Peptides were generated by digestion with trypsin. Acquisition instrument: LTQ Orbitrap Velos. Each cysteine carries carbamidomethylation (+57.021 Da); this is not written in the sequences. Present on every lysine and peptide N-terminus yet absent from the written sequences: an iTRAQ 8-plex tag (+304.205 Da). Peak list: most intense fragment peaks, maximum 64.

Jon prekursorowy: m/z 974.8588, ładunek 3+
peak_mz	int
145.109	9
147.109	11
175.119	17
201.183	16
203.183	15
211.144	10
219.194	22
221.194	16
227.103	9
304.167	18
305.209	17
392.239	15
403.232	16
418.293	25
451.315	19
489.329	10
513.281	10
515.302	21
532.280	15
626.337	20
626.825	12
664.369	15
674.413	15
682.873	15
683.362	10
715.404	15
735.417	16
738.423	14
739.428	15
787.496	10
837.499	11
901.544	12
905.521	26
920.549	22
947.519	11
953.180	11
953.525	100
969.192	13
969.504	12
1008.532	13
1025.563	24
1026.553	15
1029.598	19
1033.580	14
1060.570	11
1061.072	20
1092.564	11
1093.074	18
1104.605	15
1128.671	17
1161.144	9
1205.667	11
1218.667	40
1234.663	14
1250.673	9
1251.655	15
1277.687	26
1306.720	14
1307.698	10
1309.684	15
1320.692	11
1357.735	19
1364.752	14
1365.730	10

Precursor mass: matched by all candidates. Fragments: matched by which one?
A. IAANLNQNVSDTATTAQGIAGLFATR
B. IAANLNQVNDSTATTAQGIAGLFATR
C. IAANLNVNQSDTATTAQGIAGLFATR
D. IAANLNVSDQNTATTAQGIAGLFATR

B

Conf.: near certain
Peak assignments: y1+ +R = 175.119, y6+ = 664.369, y7+ +A = 735.417, y9+ +GI = 905.521, y10+ +Q = 1033.580, y11+ +A = 1104.605, y12+ +T = 1205.667, y13+ +T = 1306.720, b1+ +I = 418.293, b2+ +A = 489.329, b4+ +AN = 674.413, b5+ +L = 787.496, b6+ +N = 901.544, b7+ +Q = 1029.598, b8+ +V = 1128.671, b10+ +ND = 1357.735, p-NH3+++ = 969.192